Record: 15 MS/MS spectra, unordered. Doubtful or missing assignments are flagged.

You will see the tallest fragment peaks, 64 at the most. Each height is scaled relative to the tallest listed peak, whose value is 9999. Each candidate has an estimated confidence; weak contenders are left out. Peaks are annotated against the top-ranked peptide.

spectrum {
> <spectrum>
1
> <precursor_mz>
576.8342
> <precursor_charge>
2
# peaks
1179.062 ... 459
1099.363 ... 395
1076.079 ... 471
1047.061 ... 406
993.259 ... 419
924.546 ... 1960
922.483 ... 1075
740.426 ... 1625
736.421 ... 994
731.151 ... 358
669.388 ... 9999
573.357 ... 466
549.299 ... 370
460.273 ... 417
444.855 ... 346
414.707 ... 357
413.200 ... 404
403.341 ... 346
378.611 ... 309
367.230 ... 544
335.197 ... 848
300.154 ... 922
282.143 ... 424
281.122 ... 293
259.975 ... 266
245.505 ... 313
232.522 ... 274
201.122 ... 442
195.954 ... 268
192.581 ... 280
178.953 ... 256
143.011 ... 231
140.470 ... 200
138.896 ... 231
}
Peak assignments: 201.122 a2+, 282.143 b3-H2O+, 300.154 b3+, 335.197 y7++, 669.388 y7+, 740.426 y8+, 924.546 y10+
Candidates, best first:
1) EVALAPPGSIAK 90%

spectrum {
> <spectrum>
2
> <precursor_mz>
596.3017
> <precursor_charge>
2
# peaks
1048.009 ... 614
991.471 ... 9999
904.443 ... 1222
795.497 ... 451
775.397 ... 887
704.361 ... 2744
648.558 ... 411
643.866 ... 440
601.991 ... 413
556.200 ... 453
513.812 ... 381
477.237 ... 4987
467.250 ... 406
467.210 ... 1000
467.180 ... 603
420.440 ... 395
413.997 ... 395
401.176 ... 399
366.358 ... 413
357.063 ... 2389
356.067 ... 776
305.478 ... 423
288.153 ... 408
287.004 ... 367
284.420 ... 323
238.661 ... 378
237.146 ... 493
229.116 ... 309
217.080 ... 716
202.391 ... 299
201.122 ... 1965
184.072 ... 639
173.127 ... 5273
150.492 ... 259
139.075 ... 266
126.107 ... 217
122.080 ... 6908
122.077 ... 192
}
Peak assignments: 173.127 a2+, 201.122 b2+, 217.080 internal SE, 288.153 b3+, 477.237 y5+, 704.361 y7+, 775.397 y8+, 904.443 y9+, 991.471 y10+
Candidates, best first:
1) SISEANIAGSSR 90%

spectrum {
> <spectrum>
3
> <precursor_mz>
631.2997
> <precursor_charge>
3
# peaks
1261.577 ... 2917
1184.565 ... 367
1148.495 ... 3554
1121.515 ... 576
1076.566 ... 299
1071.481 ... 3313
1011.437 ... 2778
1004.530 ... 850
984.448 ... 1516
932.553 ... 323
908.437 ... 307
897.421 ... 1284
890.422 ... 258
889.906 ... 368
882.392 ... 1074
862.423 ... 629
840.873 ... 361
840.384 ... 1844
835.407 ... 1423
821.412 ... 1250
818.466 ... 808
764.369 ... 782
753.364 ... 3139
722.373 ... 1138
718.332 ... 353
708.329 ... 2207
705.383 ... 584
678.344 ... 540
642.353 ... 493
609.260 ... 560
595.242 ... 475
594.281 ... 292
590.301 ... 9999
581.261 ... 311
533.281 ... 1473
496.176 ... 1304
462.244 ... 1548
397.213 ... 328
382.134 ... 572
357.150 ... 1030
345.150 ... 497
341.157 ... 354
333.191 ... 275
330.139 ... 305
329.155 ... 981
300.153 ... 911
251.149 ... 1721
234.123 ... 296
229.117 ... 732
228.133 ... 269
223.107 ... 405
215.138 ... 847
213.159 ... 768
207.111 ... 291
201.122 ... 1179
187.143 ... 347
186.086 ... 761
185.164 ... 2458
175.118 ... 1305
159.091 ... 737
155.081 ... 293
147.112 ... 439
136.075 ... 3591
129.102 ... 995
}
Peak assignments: 136.075 imm(Y), 159.091 imm(W), 175.118 y1+, 185.164 a2+, 201.122 internal IS, 213.159 b2+, 228.133 internal NI, 382.134 internal DEH, 462.244 y3+, 496.176 internal DEHN, 533.281 y4+, 590.301 y5+, 594.281 b5+, 708.329 b6+, 718.332 y13++, 753.364 y6+, 821.412 b7+, 889.906 y16++, 897.421 y8+, 908.437 b8+, 984.448 y9+, 1071.481 y10+, 1121.515 b11-H2O+, 1184.565 y11+
Candidates, best first:
1) IVDEHNISSGSYGATWR 99%

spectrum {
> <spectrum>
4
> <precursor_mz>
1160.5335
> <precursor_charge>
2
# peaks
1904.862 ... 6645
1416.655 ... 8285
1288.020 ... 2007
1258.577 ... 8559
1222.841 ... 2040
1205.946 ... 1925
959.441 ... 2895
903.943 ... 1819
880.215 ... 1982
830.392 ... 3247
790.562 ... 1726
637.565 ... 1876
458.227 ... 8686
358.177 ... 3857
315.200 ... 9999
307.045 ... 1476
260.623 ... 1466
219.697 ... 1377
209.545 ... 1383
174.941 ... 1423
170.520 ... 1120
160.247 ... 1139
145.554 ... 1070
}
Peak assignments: 315.200 y3+, 830.392 y9+, 959.441 y10+, 1258.577 y13+, 1416.655 y15+, 1904.862 y19+
Candidates, best first:
1) MGINPIMM(+15.99)SAGELESGNAGEPAK 50%
2) MGINPIM(+15.99)MSAGELESGNAGEPAK 40%
Same sequence; the site is what is uncertain.

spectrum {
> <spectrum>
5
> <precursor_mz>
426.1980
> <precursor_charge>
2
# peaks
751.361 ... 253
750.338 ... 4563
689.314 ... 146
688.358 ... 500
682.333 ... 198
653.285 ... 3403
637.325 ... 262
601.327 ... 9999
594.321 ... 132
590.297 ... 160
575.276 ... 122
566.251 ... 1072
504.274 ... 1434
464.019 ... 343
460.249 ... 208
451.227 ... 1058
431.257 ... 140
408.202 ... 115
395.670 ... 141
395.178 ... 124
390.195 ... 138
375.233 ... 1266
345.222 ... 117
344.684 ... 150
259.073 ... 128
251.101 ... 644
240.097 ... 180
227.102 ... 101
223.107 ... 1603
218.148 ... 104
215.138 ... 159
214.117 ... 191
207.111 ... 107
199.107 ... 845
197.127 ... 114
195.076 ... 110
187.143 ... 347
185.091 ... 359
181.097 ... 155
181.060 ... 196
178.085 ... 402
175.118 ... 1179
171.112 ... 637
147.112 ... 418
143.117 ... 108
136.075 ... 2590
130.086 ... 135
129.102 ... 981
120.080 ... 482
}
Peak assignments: 120.080 imm(F), 171.112 a2+, 175.118 y1+, 181.097 b2-H2O+, 199.107 b2+, 451.227 y3+, 566.251 y4+, 653.285 y5+, 750.338 y6+
Candidates, best first:
1) TPSDFER 98%

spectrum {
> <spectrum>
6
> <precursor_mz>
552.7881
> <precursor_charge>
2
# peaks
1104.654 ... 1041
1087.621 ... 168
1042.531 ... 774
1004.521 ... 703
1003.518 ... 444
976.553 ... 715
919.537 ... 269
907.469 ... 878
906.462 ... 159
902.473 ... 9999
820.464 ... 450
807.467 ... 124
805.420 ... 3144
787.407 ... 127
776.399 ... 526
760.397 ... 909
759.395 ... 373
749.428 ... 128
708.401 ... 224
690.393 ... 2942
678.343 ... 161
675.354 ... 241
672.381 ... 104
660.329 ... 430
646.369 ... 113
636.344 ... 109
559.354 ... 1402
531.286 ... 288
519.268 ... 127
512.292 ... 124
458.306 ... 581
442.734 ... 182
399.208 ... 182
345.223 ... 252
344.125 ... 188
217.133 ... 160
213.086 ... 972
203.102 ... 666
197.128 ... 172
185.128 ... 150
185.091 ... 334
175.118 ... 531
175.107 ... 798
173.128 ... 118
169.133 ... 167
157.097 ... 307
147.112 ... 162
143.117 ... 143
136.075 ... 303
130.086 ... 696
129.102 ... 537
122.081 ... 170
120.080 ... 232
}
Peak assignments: 175.107 a2+, 175.118 y1+, 185.091 b2-H2O+, 185.128 internal LA, 203.102 b2+, 213.086 internal PD, 344.125 internal PDM, 345.223 y3+, 442.734 y8-H2O++, 458.306 y4+, 559.354 y5+, 672.381 y6-H2O+, 690.393 y6+, 787.407 y7-H2O+, 805.420 y7+, 902.473 y8+, 1003.518 y9+
Candidates, best first:
1) TTPDMTLAVR 99%

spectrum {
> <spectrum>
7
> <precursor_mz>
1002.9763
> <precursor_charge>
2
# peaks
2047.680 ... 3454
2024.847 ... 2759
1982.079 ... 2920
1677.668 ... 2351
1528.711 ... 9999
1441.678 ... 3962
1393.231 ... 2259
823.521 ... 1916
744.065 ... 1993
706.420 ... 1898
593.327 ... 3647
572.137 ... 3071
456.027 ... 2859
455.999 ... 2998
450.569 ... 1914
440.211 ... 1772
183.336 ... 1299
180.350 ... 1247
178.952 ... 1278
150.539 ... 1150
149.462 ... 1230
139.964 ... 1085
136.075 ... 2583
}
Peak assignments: 136.075 imm(Y), 593.327 y5+, 1441.678 y12+, 1528.711 y13+
Candidates, best first:
1) EAYLSEEEFQSVFGIEK 60%

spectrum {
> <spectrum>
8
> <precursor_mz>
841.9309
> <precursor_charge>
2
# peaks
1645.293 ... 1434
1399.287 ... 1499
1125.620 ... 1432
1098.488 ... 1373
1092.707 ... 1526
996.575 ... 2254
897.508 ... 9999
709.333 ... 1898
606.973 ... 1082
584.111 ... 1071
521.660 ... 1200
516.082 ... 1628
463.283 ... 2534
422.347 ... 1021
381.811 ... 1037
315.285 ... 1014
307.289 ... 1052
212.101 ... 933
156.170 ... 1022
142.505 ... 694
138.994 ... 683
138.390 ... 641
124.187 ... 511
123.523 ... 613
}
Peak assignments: 212.101 b2+, 897.508 y10+, 996.575 y11+, 1125.620 y12+
Candidates, best first:
1) NPSAGMEVPVAGGGNVVK 60%

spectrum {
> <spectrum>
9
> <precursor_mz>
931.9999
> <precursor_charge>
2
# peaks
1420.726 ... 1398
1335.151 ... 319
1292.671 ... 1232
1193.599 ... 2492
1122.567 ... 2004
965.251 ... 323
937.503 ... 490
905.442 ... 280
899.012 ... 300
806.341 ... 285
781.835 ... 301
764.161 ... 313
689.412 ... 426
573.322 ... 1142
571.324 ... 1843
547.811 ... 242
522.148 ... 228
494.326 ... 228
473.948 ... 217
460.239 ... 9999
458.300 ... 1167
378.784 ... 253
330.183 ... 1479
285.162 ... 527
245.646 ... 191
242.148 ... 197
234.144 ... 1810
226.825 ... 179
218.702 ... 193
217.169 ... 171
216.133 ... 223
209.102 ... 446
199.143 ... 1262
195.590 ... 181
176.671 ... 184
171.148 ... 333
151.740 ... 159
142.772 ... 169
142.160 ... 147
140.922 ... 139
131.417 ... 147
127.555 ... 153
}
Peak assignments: 171.148 a2+, 199.143 b2+, 216.133 y2-H2O+, 234.144 y2+, 242.148 internal LGA, 330.183 b3+, 460.239 y4+, 571.324 b6+, 573.322 y5+, 1122.567 y10+, 1193.599 y11+, 1292.671 y12+, 1420.726 y14+
Candidates, best first:
1) VVMLGAVAGEYSLLPESK 99%

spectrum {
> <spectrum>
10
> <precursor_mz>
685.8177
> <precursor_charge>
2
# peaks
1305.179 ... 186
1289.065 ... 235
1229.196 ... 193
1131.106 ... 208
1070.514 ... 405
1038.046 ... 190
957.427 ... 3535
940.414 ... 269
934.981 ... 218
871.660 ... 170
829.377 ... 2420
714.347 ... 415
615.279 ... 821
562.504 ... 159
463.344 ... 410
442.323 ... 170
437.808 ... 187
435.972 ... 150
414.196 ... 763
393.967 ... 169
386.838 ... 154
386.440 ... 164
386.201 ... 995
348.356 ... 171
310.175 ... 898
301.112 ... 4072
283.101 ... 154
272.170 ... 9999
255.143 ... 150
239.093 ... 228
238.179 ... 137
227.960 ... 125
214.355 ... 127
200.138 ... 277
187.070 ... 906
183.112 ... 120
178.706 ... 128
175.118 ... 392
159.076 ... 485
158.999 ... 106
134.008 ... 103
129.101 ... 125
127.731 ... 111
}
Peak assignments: 159.076 a2+, 175.118 y1+, 187.070 b2+, 255.143 y2-NH3+, 272.170 y2+, 283.101 b3-H2O+, 301.112 b3+, 386.201 a4+, 414.196 b4+, 615.279 y5+, 714.347 y6+, 829.377 y7+, 940.414 y8-NH3+, 957.427 y8+, 1070.514 y9+
Candidates, best first:
1) DANIQDVNNDPR 99%

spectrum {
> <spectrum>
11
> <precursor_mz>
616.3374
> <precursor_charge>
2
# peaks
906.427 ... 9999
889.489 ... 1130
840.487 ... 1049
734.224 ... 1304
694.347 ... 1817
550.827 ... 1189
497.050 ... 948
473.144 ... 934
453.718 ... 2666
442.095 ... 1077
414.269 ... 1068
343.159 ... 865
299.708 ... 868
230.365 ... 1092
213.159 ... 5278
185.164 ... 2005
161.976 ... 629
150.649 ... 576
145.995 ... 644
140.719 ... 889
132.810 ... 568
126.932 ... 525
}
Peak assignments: 185.164 a2+, 213.159 b2+, 453.718 y7++, 694.347 y5+, 906.427 y7+
Candidates, best first:
1) VLLPDENIYR 90%

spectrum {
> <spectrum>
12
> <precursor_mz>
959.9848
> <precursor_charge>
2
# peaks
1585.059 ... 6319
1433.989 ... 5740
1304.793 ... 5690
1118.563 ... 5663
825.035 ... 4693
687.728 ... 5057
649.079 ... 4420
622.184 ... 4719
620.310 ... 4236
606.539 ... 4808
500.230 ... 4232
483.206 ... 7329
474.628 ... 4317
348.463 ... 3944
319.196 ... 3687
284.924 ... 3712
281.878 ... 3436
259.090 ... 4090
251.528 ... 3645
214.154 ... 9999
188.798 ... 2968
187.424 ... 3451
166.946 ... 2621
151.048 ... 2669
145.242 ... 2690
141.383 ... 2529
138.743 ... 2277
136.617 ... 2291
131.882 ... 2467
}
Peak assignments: 214.154 a2+, 319.196 y3+, 483.206 b4-NH3+, 500.230 b4+, 1118.563 y11+
Candidates, best first:
1) QIEELSTANASLVDEATK 60%

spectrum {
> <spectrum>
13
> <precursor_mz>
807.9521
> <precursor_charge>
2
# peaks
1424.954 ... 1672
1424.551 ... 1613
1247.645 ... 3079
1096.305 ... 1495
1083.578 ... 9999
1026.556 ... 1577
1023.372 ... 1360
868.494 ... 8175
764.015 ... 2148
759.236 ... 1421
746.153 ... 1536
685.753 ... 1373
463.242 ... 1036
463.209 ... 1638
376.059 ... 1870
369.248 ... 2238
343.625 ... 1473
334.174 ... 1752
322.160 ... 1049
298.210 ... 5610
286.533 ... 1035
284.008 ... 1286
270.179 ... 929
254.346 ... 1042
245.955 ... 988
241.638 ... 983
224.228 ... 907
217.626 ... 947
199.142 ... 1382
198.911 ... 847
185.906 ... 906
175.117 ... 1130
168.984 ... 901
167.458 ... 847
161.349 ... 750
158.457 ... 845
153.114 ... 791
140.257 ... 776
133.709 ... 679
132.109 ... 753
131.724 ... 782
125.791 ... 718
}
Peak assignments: 175.117 y1+, 199.142 b2+, 270.179 internal VVA, 298.210 b3+, 334.174 internal VAY, 369.248 b4+, 868.494 y7+, 1026.556 y9+, 1083.578 y10+
Candidates, best first:
1) VVVAYGGTPINQQLR 99%

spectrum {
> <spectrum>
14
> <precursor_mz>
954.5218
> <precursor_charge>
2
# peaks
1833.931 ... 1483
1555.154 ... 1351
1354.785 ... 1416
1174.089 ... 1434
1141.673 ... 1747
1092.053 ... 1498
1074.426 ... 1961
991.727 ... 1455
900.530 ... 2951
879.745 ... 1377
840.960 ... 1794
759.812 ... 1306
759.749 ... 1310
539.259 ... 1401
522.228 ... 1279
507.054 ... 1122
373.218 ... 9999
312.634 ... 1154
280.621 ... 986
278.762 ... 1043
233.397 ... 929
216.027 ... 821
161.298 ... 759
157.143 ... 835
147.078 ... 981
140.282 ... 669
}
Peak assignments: 373.218 y3+, 539.259 internal PNNNV, 900.530 y8+, 1141.673 y10+, 1354.785 y12+
Candidates, best first:
1) IDPNNNVIQAMILVPTR 90%
Taxon: Arabidopsis thaliana

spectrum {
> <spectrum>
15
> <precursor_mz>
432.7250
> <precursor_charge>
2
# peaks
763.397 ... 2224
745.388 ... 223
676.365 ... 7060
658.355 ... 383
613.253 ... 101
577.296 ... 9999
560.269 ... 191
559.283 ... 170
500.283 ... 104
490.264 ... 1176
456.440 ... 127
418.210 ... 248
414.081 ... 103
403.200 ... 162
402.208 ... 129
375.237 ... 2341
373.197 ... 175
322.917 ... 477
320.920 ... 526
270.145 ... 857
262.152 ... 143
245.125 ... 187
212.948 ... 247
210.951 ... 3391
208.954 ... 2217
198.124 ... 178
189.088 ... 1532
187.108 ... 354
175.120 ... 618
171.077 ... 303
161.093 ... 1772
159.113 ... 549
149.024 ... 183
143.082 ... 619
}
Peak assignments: 159.113 internal SV-CO, 161.093 a2+, 171.077 b2-H2O+, 175.120 y1+, 187.108 internal SV, 189.088 b2+, 245.125 y2-NH3+, 262.152 y2+, 270.145 b3-H2O+, 373.197 y7-H2O++, 375.237 y3+, 490.264 y4+, 559.283 y5-H2O+, 560.269 y5-NH3+, 577.296 y5+, 658.355 y6-H2O+, 676.365 y6+, 745.388 y7-H2O+, 763.397 y7+
Candidates, best first:
1) TSVSDLSR 99%

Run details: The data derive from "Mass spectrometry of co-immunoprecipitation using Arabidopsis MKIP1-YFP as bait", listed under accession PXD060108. Source species: Arabidopsis thaliana. The proteins underwent trypsin digestion. The peptides were measured on Q Exactive. Processing: isotope clusters collapsed and converted to charge 1; other peaks left as measured.